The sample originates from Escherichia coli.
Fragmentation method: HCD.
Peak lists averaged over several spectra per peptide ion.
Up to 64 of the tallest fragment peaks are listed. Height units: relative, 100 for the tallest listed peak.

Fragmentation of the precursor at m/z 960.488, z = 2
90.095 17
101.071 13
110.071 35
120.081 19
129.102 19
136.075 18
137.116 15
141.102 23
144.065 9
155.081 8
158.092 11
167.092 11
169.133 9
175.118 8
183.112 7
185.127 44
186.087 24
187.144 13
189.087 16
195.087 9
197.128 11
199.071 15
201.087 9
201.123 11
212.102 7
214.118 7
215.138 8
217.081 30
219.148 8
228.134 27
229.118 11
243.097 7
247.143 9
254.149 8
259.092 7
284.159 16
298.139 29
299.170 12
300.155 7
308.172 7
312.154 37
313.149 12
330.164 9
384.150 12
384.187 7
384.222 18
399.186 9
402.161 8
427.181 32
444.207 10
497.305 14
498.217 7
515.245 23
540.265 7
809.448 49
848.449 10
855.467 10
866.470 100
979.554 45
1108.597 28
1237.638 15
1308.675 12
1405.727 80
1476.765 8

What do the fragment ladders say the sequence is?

The precursor appears at m/z 960.488 with charge 2+; its neutral mass is 1918.961 Da.

y series, C-terminal residue first, counted from water plus a proton (19.018):
y1 185.127: +166.109 = R(+10.01)
y3 384.222: +199.095 = a gap consistent with A + Q
y4 497.305: +113.083 = L/I
y(n) 809.448: +312.143 = an unassigned stretch
y(n) 866.470: +57.022 = G
y(n) 979.554: +113.084 = L/I
y(n) 1108.597: +129.043 = E
y(n) 1237.638: +129.041 = E
y(n) 1308.675: +71.037 = A
y(n) 1405.727: +97.052 = P
y(n) 1476.765: +71.038 = A
The whole peptide (MH+) lies 443.20 above the last y ion, matching an unassigned stretch

b series, reading in from the N-terminus, initial value a proton (1.007):
b2 217.081: +216.074 = a gap consistent with C + L/I, or D + T, or E + S
b3 330.164: +113.083 = L/I
b4 444.207: +114.043 = N
b5 515.245: +71.038 = A

From these steps alone: {216.074}LNAPAEELG{312.143}L{199.095}R(+10). L stands for leucine or isoleucine, which have the same mass.

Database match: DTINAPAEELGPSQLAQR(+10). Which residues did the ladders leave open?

DT accounts for the 216.074 gap (calc. 216.075).
PSQ accounts for the 312.143 gap (calc. 312.143).
AQ accounts for the 199.095 gap (calc. 199.096).
Calculated mass 1918.962 Da; observed 1918.961 Da.

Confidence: very strong, 99%
Peak labels:
mz,ion
866.470,y8
1405.727,y13
809.448,y7
979.554,y9
185.127,y1
312.154,b3-H2O
427.181,b4-NH3
217.081,b2
298.139,int(PAE)
1108.597,y10
228.134,int(IN)
186.087,int(NA)
515.245,b5
384.222,y3
189.087,a2
1237.638,y11
199.071,b2-H2O
497.305,y4
101.071,imm Q
187.144,int(TI-CO)
1308.675,y12
299.170,int(INA)
313.149,int(PSQ)
197.128,int(TI-H2O)
158.092,int(NA-CO)
444.207,b4
330.164,b3
201.087,int(AE)
155.081,int(GP)
1476.765,y14
215.138,int(TI)
300.155,int(ELG)
498.217,b5-NH3
259.092,int(EE)
540.265,int(PAEEL)